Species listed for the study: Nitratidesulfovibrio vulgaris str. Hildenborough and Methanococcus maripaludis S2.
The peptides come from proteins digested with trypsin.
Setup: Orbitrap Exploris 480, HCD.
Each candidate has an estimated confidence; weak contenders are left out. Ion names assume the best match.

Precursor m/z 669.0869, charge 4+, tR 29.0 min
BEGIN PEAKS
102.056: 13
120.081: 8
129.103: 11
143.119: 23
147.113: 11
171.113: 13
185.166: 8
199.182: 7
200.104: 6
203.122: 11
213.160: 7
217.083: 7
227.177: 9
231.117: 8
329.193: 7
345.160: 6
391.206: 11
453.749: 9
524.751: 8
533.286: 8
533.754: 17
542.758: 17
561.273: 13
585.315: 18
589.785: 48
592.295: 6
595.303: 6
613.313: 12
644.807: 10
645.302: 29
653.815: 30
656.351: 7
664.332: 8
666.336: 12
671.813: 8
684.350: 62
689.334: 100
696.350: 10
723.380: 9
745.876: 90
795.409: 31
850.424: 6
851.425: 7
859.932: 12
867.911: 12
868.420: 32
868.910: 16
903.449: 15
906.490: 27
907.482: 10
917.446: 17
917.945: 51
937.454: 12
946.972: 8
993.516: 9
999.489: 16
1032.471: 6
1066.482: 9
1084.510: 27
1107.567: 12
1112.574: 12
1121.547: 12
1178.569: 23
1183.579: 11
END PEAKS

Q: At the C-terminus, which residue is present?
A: Lysine, K.

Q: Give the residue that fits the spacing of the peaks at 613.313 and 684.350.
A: Subtraction gives 71.037, which matches the residue mass of alanine (A) (71.037).

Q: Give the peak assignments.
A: 147.113 = y1, 723.380 = y6, 1121.547 = y9, 561.273 = y9²⁺, 1178.569 = y10, 589.785 = y10²⁺, 653.815 = y11²⁺, 689.334 = y12²⁺, 745.876 = y13²⁺, 795.409 = y14²⁺, 859.932 = y15²⁺, 903.449 = y16²⁺, 946.972 = y17²⁺, 613.313 = b6, 684.350 = b7, 391.206 = b8²⁺, 1084.510 = b11, 542.758 = b11²⁺, 1183.579 = b12, 592.295 = b12²⁺, 129.103 = y1-H2O, 644.807 = y11-H2O²⁺, 645.302 = y11-NH3²⁺, 851.425 = y15-NH3²⁺, 595.303 = b6-H2O, 666.336 = b7-H2O, 850.424 = b9-H2O, 937.454 = b10-H2O, 533.754 = b11-H2O²⁺, 585.315 = a6, 656.351 = a7, 143.119 = int GL-CO, 171.113 = int GL, 185.166 = int VI-CO, 200.104 = int AQ, 213.160 = int VI, 217.083 = int SE, 102.056 = Imm-E, 120.081 = Imm-F

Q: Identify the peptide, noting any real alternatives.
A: GGLHTFAPSSEVIAQGPWDRAGYEK
Certainty: 0.99